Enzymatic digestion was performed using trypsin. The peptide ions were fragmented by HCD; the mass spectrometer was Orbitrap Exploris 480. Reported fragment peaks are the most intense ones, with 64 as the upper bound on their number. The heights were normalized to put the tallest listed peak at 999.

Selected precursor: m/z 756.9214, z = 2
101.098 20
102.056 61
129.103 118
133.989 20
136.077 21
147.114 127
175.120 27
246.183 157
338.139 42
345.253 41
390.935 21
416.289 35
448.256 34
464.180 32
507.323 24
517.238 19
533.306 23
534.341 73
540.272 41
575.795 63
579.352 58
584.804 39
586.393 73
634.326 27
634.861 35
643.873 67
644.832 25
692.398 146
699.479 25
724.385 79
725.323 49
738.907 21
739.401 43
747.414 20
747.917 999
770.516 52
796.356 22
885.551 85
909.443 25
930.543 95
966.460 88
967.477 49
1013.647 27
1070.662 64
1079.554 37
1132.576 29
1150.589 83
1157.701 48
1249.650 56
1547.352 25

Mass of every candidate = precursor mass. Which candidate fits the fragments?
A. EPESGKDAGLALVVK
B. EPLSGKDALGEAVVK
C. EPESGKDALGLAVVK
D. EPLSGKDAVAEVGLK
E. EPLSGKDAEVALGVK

Best fit: C

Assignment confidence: 99%
Peak annotations:
102.056,a1
129.103,y1-18
147.114,y1
246.183,y2
338.139,b3-18
345.253,y3
416.289,y4
507.323,y10^2
540.272,b11-18^2
575.795,b12-18^2
579.352,y12^2
584.804,b12^2
586.393,y6
634.326,b13^2
634.861,y13-18^2
643.873,y13^2
692.398,y14^2
699.479,y7
725.323,b7-18
747.917,prec-18^2
770.516,y8
796.356,b8-18
885.551,y9
909.443,b9-18
966.460,b10-18
1013.647,y10
1070.662,y11
1079.554,b11-18
1150.589,b12-18
1157.701,y12
1249.650,b13-18